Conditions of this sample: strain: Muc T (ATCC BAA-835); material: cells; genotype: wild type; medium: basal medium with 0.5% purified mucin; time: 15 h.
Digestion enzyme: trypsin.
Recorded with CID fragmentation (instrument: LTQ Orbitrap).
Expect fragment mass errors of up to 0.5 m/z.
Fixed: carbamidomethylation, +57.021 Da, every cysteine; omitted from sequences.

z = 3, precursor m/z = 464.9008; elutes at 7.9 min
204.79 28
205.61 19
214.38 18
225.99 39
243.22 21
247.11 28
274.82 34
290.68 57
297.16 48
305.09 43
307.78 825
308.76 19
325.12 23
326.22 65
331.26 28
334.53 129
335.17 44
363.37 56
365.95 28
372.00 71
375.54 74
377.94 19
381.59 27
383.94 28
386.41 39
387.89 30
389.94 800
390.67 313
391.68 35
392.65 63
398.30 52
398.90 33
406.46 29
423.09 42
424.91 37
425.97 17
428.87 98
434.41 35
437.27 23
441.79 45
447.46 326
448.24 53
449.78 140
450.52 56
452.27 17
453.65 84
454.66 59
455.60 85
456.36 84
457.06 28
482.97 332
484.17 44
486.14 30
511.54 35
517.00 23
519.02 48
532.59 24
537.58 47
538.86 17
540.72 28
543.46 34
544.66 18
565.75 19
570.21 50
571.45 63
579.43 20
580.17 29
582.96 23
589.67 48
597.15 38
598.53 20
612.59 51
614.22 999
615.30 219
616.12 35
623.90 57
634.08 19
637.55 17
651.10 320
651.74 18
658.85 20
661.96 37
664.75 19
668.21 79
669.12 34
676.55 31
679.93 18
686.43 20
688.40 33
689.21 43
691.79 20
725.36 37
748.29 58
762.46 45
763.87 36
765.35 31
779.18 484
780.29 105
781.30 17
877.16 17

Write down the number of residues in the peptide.
13 residues in total.

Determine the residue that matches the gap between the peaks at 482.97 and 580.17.
That is a gap of 97.20, so it matches proline (P) (residue mass 97.05).

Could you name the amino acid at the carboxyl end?
Q, glutamine.

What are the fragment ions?
614.22 (y5), 307.78 (y5(2+)), 455.60 (y8(2+) +PAQ), 482.97 (b5), 580.17 (b6 +P), 651.10 (b7 +A), 779.18 (b8 +Q), 389.94 (b8(2+)), 615.30 (y5 13C), 780.29 (b8 13C)

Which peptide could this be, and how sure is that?
1) APDQAPAQPQNKQ, confident

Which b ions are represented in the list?
b5, b6, b7 and b8.

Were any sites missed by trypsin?
Number missed: 1, directly after K12.

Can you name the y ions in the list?
y5 and y8.

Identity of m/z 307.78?
Peak m/z 307.78 -> y5(2+): the last 5 residues (PQNKQ), charge 2+.